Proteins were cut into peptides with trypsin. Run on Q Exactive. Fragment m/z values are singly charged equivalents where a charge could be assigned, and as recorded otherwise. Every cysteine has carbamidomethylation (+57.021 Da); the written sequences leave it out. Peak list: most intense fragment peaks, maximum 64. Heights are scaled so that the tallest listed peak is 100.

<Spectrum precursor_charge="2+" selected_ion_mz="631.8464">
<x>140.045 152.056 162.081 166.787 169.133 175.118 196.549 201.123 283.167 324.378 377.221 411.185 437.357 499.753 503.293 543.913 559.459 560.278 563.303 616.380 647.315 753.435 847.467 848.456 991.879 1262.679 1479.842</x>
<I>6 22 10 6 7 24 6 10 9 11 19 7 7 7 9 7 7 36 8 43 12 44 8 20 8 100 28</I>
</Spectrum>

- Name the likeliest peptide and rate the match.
  (-17.03)-QEGLVHISQIR [firm]

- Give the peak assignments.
  1262.679 precursor, 753.435 y6, 616.380 y5, 175.118 y1, 377.221 y6^2, 647.315 b6, 503.293 y4, 411.185 b4